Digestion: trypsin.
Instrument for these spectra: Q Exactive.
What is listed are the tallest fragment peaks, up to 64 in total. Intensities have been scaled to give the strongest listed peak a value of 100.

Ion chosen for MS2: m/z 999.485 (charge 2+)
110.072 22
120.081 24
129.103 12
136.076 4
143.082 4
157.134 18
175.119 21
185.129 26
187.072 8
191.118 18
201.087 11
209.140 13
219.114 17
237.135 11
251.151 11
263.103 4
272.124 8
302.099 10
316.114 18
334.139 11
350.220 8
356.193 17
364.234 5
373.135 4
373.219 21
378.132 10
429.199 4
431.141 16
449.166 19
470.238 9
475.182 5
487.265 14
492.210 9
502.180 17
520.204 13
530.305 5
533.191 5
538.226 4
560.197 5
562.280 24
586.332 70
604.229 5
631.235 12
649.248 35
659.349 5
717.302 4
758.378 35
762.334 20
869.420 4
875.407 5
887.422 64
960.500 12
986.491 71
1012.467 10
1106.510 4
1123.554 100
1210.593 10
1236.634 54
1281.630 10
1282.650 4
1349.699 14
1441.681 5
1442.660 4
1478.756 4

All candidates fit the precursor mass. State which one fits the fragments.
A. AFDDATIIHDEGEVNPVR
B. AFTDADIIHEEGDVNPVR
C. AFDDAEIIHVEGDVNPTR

Candidate C: AFDDAEIIHVEGDVNPTR.

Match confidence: confident, 99%
Fragment annotation:
- y1, 175.119
- y3, 373.219
- y4, 487.265
- y5, 586.332
- y7, 758.378
- y8, 887.422
- y9, 986.491
- y10, 1123.554
- y10²⁺, 562.280
- y11, 1236.634
- y12, 1349.699
- y13, 1478.756
- b2, 219.114
- b3, 334.139
- b4, 449.166
- b5, 520.204
- b6, 649.248
- b7, 762.334
- b8, 875.407
- b9, 1012.467
- y3-NH3, 356.193
- y4-NH3, 470.238
- y8-H2O, 869.420
- y10-NH3, 1106.510
- b6-H2O, 631.235
- a2, 191.118
- a5, 492.210
- internal DA, 187.072
- internal AE, 201.087
- internal HV-CO, 209.140
- internal HV, 237.135
- internal IH, 251.151
- internal FD, 263.103
- internal GDV, 272.124
- internal DDA, 302.099
- internal DAE, 316.114
- internal IHV, 350.220
- internal IIH, 364.234
- internal FDD, 378.132
- internal DAEI, 429.199
- internal DDAE, 431.141
- immonium H, 110.072
- immonium F, 120.081